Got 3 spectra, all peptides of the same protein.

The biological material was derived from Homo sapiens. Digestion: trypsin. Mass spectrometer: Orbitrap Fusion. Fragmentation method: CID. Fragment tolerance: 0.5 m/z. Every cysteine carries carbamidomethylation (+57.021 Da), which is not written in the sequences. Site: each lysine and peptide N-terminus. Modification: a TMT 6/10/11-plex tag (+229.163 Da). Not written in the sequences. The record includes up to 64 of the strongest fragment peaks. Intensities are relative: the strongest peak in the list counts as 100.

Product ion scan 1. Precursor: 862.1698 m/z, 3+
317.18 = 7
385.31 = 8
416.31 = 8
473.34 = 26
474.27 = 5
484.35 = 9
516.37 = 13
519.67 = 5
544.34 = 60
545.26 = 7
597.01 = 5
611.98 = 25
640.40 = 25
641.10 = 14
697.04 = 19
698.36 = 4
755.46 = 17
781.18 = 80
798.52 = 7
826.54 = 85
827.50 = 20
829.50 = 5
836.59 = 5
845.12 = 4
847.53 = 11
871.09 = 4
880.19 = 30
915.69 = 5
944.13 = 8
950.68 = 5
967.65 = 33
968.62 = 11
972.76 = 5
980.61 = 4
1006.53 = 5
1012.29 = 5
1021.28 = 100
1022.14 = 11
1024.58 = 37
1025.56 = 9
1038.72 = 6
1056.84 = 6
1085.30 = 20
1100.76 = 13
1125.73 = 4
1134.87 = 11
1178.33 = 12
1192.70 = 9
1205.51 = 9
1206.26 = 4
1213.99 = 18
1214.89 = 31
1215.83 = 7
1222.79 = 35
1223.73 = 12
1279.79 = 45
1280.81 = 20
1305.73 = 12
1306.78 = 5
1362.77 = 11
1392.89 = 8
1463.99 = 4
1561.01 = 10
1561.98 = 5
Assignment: SVGAPGGAPTPALGPSAPQKPLR, very high, 99%
Fragment ions: 385.31: y3 | 967.65: y6 | 484.35: y6^2 | 1038.72: y7 | 1125.73: y8 | 1222.79: y9 | 611.98: y9^2 | 1279.79: y10 | 640.40: y10^2 | 1392.89: y11 | 697.04: y11^2 | 1463.99: y12 | 1561.01: y13 | 781.18: y13^2 | 880.19: y15^2 | 915.69: y16^2 | 944.13: y17^2 | 972.76: y18^2 | 1021.28: y19^2 | 1056.84: y20^2 | 1085.30: y21^2 | 1134.87: y22^2 | 317.18: b1 | 416.31: b2 | 473.34: b3 | 544.34: b4 | 698.36: b6 | 755.46: b7 | 826.54: b8 | 1024.58: b10 | 1192.70: b12 | 597.01: b12^2 | 1305.73: b13 | 1362.77: b14 | 1100.76: b20^2 | 1205.51: b22^2 | 950.68: y6-NH3 | 871.09: y15-H2O^2 | 1012.29: y19-H2O^2 | 1006.53: b10-H2O | 516.37: a4 | 798.52: a8 | 474.27: b3 13C | 545.26: b4 13C | 827.50: b8 13C | 968.62: y6 13C | 1025.56: b10 13C | 1223.73: y9 13C | 1280.81: y10 13C | 1306.78: b13 13C | 1561.98: y13 13C

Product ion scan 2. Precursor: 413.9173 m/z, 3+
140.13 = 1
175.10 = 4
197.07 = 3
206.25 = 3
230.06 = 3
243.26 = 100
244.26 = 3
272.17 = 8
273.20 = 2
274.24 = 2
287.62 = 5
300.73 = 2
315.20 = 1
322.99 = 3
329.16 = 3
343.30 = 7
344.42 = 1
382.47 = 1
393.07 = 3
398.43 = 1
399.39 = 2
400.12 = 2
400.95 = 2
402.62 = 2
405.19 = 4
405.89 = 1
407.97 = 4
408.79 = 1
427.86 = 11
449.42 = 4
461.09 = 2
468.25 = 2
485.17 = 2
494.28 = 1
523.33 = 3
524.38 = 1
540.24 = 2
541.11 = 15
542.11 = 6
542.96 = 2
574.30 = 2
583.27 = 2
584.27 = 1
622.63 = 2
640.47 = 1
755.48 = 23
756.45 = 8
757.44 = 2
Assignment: IPTVDGRPR, very high, 99%
Fragment ions: 175.10: y1 | 272.17: y2 | 485.17: y4 | 243.26: y4^2 | 400.95: y7^2 | 449.42: y8^2 | 343.30: b1 | 541.11: b3 | 755.48: b5 | 583.27: y5-NH3 | 523.33: b3-H2O | 542.11: b3 13C | 756.45: b5 13C

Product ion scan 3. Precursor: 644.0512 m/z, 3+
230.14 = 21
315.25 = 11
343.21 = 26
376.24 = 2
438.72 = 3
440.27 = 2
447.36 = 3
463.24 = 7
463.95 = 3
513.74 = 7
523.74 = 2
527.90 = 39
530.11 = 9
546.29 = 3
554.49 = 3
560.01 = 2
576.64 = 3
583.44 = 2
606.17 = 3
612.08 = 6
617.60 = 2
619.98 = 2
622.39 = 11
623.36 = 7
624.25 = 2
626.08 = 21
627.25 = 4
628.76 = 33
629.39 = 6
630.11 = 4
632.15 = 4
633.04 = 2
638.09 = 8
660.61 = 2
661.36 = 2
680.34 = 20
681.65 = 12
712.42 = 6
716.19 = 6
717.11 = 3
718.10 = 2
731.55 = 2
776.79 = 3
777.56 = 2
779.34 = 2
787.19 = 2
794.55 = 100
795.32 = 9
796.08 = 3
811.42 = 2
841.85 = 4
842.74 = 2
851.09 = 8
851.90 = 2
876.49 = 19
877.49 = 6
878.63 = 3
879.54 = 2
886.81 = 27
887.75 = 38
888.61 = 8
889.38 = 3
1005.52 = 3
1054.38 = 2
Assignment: LPQKEPVGCSK, very high, 99%
Fragment ions: 376.24: y1 | 680.34: y4 | 779.34: y5 | 876.49: y6 | 438.72: y6^2 | 1005.52: y7 | 681.65: y8^2 | 794.55: y10^2 | 530.11: y10^3 | 343.21: b1 | 440.27: b2 | 527.90: b5^2 | 626.08: b7^2 | 315.25: a1 | 877.49: y6 13C

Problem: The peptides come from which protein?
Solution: NHS-like protein 3 (NHSL3, Q9P206).

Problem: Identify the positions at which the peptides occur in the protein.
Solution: IPTVDGRPR (197-205), LPQKEPVGCSK (796-806), SVGAPGGAPTPALGPSAPQKPLR (832-854).

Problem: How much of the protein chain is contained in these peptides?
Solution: 4% coverage, from 43 of 1035 residues.